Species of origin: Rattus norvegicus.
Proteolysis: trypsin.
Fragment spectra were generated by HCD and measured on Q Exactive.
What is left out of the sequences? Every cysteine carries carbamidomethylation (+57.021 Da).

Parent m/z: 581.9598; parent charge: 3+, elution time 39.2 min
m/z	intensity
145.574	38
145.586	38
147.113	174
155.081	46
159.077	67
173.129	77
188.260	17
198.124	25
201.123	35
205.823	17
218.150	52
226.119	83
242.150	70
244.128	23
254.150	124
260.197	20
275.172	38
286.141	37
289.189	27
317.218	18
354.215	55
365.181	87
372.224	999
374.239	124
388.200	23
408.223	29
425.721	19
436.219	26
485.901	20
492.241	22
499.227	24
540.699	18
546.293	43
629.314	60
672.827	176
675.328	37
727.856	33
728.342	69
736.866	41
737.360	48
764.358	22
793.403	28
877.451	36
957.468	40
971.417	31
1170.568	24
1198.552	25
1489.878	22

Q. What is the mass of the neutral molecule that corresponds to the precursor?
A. 1742.858 Da, obtained as 3 × (m/z − 1.00728).

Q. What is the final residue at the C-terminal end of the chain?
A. Lysine, written K.

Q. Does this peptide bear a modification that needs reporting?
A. Modifications to report: none.

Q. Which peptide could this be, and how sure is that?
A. ASLQSGSRPGQEGDGGLK 0.99

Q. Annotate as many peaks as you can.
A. 147.113 (y1), 159.077 (b2), 254.150 (b3-H2O), 260.197 (y2), 317.218 (y3), 374.239 (y4), 546.293 (y6), 629.314 (y13++), 672.827 (y14++), 675.328 (y7), 727.856 (y15-H2O++), 728.342 (y15-NH3++), 736.866 (y15++), 793.403 (y16++), 957.468 (y10)